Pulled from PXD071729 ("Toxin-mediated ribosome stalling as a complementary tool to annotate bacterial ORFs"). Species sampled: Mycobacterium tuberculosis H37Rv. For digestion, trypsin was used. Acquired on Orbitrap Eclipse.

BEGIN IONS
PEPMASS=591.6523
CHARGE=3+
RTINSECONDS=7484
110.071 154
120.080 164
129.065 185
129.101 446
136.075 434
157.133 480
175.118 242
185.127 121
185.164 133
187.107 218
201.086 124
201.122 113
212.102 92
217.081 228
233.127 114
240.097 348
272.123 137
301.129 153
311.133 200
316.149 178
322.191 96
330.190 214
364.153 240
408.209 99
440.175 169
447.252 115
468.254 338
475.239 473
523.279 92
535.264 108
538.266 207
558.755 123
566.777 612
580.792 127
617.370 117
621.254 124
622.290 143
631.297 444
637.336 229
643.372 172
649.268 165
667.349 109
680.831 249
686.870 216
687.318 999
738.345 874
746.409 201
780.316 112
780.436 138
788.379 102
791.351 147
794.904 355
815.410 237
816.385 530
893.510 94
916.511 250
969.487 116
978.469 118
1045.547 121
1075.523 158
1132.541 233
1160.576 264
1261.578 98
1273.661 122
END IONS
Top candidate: ALSEVLDEGLELNSRK
Confidence: near certain
Modified residues: none; Molecular formula: C75H129N21O28; Theoretical neutral mass: 1771.9316 Da; Explained intensity: 22%; Bonds covered: 8 of 15; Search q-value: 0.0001; Protein match: Antitoxin VapB31 (vapB31, O53811); Protein positions: 70-85; Neutral mass: 1771.935 Da; Order taken from the database: A1-L2, S3-E4, G9-L10, L12-K16
Ions assigned:
- y1-H2O, 129.10
- a2, 157.13
- b2, 185.13
- y9²⁺, 523.28
- y10²⁺, 580.79
- y5, 617.37
- y11²⁺, 637.34
- y12²⁺, 686.87
- y6, 746.41
- y14²⁺, 794.90
- y8, 916.51
- y9, 1045.55
- y10, 1160.58
- y11, 1273.66